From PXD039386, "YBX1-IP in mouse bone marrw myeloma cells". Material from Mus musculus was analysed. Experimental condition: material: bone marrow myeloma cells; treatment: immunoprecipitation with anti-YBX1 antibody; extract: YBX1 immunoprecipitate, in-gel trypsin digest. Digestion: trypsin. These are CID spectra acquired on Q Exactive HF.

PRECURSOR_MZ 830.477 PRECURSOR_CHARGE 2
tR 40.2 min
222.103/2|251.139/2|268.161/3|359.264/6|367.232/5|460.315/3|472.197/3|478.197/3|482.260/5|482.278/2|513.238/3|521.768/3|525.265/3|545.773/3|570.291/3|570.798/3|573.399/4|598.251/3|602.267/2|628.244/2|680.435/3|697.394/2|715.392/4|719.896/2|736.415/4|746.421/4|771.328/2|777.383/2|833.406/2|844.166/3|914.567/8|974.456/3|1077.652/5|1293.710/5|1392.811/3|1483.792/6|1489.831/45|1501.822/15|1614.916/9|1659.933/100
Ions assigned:
359.26 y3 +VLK
460.32 y4 +T
573.40 y5 +L
914.57 y8 +NNI
1293.71 y11 +DTY
1489.83 y13 +PV
268.16 b2 +[Carbamidomethyl]-IP
367.23 b3 +V
482.26 b4 +D
974.46 b8
736.42 y13-H2O 2+
1659.93 precursor
Best candidate: [Carbamidomethyl]-IPVDTYNNILTVLK
Match probability: 90%
Elemental formula: C76H126N18O23 | Theoretical neutral mass: 1658.9243 Da | Explained intensity: 66% | Cleavages seen: 9 of 13 | Source protein: Vacuolar protein sorting-associated protein 35 (Vps35, Q9EQH3) | Observed mass: 1658.939 Da